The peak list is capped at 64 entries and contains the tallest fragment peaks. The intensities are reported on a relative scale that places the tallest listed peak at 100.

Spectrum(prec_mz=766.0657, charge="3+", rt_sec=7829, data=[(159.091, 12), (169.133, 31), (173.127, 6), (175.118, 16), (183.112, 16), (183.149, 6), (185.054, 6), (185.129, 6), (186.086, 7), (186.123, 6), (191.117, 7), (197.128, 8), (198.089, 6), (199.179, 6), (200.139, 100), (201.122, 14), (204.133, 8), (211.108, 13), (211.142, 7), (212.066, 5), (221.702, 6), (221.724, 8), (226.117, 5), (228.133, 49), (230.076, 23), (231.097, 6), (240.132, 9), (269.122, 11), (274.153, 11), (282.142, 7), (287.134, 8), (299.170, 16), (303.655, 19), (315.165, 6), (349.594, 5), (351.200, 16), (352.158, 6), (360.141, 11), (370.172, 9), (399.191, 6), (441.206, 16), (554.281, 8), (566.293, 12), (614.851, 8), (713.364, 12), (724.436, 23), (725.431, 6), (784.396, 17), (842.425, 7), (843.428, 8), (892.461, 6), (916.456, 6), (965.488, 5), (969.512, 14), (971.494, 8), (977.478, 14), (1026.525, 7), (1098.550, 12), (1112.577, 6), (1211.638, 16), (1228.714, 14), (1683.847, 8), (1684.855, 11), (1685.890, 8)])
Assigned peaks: 204.133 -> y(2), 351.200 -> y(3), 240.132 -> y(4)^2, 566.293 -> y(5), 713.364 -> y(6), 784.396 -> y(7), 969.512 -> y(8), 1098.550 -> y(9), 1211.638 -> y(10), 1683.847 -> y(14), 842.425 -> y(14)^2, 228.133 -> b(2), 299.170 -> b(3), 843.428 -> b(8), 186.123 -> y(2)-H2O, 1026.525 -> y(18)-NH3^2, 211.108 -> b(2)-NH3, 282.142 -> b(3)-NH3, 200.139 -> a(2), 173.127 -> internal TV-CO, 183.112 -> internal TV-H2O, 185.129 -> internal LA, 186.086 -> internal AN, 201.122 -> internal TV, 231.097 -> internal TE, 269.122 -> internal ANT-H2O, 287.134 -> internal ANT, 315.165 -> internal EK(+57.02), 360.141 -> internal TEE, 1684.855 -> y(14)+i
Putative IDs:
#1 NLANTVTEEILEK(+57.02)AFSQFGK [90%]
Mods: carbamidomethylation on K13; Formula: C102H162N26O34; Theoretical neutral mass: 2295.1747 Da; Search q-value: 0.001; Protein: Heterogeneous nuclear ribonucleoprotein Q (SYNCRIP, O60506); Protein's organism: Homo sapiens; Observed mass: 2295.175 Da; Order not fixed by the main ion series: N1-L2, N4-V6, T7-E8, E9-I10, G19-K20

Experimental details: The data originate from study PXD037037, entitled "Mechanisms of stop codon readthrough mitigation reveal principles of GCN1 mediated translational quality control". Organisms in this study: Caenorhabditis elegans and Homo sapiens. The protease here was trypsin. The instrument in this experiment was Q Exactive HF; ions were fragmented by HCD.